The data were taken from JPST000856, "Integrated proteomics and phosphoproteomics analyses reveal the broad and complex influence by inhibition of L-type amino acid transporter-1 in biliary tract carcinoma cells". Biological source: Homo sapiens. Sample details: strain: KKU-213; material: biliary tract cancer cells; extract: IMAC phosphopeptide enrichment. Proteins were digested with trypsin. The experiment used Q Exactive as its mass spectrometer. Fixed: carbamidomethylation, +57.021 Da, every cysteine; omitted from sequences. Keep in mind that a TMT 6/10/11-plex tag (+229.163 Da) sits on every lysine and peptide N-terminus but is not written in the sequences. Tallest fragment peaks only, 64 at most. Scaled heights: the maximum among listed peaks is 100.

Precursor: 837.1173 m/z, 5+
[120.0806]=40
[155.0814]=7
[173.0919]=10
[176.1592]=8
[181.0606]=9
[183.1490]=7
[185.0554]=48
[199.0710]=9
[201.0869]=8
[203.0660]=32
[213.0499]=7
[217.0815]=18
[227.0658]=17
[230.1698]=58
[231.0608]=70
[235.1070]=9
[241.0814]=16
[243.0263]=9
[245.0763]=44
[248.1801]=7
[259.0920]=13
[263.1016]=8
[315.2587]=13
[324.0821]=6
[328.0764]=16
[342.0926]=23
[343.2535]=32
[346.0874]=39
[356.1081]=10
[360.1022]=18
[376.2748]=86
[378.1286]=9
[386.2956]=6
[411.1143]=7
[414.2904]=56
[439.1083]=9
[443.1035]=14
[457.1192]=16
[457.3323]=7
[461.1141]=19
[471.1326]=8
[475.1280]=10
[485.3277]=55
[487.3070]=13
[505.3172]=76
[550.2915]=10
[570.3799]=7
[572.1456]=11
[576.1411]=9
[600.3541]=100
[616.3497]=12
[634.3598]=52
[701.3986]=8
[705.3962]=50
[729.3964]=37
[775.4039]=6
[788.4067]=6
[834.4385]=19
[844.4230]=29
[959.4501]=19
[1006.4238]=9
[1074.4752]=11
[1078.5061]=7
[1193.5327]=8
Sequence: LAADEDDDDDDEEDDDEDDDDDDFDDEEAEEK (prob. 90%)
Molecular formula: C158[13C]8H235N35[15N]2O89; Share of listed intensity explained: 82%; Backbone bonds with an ion: 15 of 31; Protein: Nucleophosmin (NPM1, P06748); Position in protein: 158-189; Precursor neutral mass: 4180.550 Da; Residues whose order the peaks leave open: D9-F24, D26-E27
Peaks accounted for:
120.0806	imm. F
173.0919	internal EA-28
201.0869	internal EA
203.0660	internal DD-28
217.0815	internal DE-28
227.0658	internal DE-18
230.1698	cleaved tag
231.0608	internal DD
235.1070	internal DF-28
241.0814	internal EE-18
245.0763	internal DE
259.0920	internal EE
263.1016	internal DF
315.2587	a1
342.0926	internal DED-18
343.2535	b1
346.0874	internal DDD
360.1022	internal DED
376.2748	y1
378.1286	internal DDF
386.2956	a2
414.2904	b2
457.3323	a3
461.1141	internal DDDD
475.1280	internal DEDD
485.3277	b3
487.3070	y2-18
505.3172	y2
600.3541	b4
616.3497	y3-18
634.3598	y3
701.3986	a5
705.3962	y4
729.3964	b5
834.4385	y5
844.4230	b6
959.4501	b7
1074.4752	b8
1078.5061	y7
1193.5327	y8